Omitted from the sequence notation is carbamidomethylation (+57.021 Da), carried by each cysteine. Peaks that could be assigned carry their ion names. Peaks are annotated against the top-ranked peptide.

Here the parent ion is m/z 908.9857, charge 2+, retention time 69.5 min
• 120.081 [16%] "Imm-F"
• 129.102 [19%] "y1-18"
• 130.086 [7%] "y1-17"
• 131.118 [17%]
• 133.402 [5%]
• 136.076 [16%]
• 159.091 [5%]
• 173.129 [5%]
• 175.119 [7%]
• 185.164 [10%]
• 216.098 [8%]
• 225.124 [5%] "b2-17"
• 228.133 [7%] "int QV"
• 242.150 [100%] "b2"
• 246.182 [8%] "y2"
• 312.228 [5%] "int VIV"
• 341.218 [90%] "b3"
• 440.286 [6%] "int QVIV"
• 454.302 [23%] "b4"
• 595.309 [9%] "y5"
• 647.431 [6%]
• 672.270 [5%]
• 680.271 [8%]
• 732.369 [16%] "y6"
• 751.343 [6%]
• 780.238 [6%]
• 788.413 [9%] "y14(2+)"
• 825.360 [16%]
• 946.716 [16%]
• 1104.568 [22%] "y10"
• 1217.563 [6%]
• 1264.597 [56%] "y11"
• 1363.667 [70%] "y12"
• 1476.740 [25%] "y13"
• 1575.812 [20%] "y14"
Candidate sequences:
#1 LQVIVCSATLHSFDVK - 99%
Modifications: only the fixed ones; Calculated mass: 1815.9553 Da; Explained intensity: 78%; Cleavages seen: 8 of 15; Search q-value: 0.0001; Taxon: Mus musculus; Residues whose order the peaks leave open: L1-Q2, S7-L10, S12-D14, V15-K16

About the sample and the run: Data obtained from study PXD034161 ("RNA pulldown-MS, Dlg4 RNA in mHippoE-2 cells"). Sample species: Mus musculus. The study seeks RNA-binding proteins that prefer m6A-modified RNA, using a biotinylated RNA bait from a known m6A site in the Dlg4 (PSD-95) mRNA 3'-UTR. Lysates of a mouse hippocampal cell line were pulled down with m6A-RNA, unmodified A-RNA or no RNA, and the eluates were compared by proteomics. Recorded for this sample: strain: mHippoE-2; material: hippocampal cell line lysate; extract: RNA pulldown, streptavidin-agarose, biotin elution. Proteins were digested with trypsin. The experiment used Q Exactive HF as its mass spectrometer.